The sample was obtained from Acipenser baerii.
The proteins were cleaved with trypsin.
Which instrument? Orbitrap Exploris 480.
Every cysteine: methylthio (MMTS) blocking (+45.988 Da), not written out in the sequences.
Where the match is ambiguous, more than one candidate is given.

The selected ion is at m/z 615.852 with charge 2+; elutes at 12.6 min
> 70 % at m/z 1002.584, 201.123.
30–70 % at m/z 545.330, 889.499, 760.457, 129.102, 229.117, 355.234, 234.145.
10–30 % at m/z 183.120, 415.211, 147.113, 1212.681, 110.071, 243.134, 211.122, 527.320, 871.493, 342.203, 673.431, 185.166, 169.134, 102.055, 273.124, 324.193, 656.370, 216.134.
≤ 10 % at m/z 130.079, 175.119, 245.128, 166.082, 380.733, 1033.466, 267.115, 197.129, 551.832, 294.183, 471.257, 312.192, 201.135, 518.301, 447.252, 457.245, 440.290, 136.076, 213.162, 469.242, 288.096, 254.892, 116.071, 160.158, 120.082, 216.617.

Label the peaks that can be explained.
147.113 y1, 234.145 y2, 545.330 y5, 673.431 y6, 760.457 y7, 380.733 y7(2+), 889.499 y8, 1002.584 y9, 229.117 b2, 342.203 b3, 129.102 y1-H2O, 216.134 y2-H2O, 527.320 y5-H2O, 871.493 y8-H2O, 324.193 b3-H2O, 102.055 a1, 201.123 a2, 185.166 int(VL-CO), 213.162 int(VL), 243.134 int(LE), 294.183 int(PTI-H2O), 312.192 int(PTI), 440.290 int(KPTI)

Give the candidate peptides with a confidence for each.
EVLESKPTISK
Est. probability: 99%
Runners-up: none

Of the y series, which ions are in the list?
y1, y2, y5, y6, y7, y8 and y9.

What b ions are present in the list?
b2 and b3.